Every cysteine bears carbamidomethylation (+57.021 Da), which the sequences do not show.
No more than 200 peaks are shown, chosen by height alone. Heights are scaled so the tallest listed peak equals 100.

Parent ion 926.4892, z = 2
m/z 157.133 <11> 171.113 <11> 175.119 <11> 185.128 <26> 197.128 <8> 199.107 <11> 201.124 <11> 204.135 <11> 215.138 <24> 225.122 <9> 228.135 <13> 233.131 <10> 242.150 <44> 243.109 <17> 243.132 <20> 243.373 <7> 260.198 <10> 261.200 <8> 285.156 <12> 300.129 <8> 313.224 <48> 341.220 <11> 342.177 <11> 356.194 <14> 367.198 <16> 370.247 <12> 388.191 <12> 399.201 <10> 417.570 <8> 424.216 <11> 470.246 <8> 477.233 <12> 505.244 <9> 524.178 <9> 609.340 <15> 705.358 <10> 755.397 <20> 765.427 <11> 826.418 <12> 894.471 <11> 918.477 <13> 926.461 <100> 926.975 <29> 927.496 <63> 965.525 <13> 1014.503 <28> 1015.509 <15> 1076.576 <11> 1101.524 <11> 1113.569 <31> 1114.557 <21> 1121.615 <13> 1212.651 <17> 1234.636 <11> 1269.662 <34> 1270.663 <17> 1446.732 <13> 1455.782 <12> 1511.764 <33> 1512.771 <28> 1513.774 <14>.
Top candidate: IAGVGGQGVVTSAHIIGNAM
P(correct): 0.99
PTMs: none
Intensity explained: 45%
Backbone bonds with an ion: 11 of 19
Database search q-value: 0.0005
Protein match: Ferredoxin oxidoreductase gamma subunit (forG2, O67231)
Organism: Aquifex aeolicus
Observed mass: 1850.964 Da
Termini: one end was not made by the enzyme
Order not shown by the fragments: I1-A2, G5-Q7, T11-S12, I16-M20
Assignments:
m/z 313.22: a4
m/z 242.15: b3
m/z 1269.66: y13
m/z 1511.76: y16
m/z 1113.57: y11
m/z 1512.77: y16 isotope
m/z 1014.50: y10
m/z 185.13: b2
m/z 755.40: y7
m/z 1270.66: y13 isotope
m/z 243.11: int. GGQ
m/z 1212.65: y12
m/z 1015.51: y10 isotope
m/z 1513.77: y16 2nd isotope
m/z 356.19: int. IGNA
m/z 228.14: int. AGV
m/z 285.16: int. QGV
m/z 826.42: y8
m/z 157.13: a2
m/z 1234.64: b14
m/z 341.22: b4
m/z 342.18: int. VGGQ
m/z 505.24: y5
m/z 300.13: int. GGQG

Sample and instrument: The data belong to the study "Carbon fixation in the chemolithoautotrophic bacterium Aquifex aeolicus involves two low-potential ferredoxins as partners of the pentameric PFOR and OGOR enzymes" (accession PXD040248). The sample originates from Aquifex aeolicus. Recorded for this sample: strain: VF5; material: cells; medium: SME mineral medium with thiosulfate under H2/CO2; time: late exponential phase; extract: total protein extract (5% SDS), S-Trap digestion. enzyme=trypsin. Instrument used: Q Exactive. Fragmentation used: HCD.